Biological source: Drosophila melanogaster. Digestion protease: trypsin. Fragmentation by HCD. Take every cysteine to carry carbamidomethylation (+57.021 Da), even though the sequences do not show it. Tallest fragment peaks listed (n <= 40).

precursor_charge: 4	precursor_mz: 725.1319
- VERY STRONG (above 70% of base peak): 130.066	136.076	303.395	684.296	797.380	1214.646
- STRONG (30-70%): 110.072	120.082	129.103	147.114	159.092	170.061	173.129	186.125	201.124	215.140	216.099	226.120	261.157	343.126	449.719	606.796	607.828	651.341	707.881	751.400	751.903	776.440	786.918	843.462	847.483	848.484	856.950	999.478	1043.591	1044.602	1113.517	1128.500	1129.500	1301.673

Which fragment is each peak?
147.114	y1 +K
261.157	y2 +N
1214.646	y10
607.828	y10++
1301.673	y11 +S
651.341	y11++
707.881	y12++ +I
751.400	y13++ +S
786.918	y14++ +A
843.462	y15++ +L
684.296	b5
797.380	b6 +I
449.719	b7++ +T
999.478	b8 +T
1113.517	b9 +N
606.796	b10++ +V
129.103	y1-H2O
173.129	SI-CO internal
201.124	SI internal
215.140	IT internal
216.099	TN internal
226.120	PQ internal
110.072	immonium H
159.092	immonium W
751.903	y13++ isotope

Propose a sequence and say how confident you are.
HM[+15.9949]VNWITTNVLASISPQQEKETLNK - 98%

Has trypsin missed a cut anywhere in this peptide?
Yes; the enzyme missed 1, after K20.

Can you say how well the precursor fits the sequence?
Calculated m/z 725.1261 implies an error of +8.0 ppm.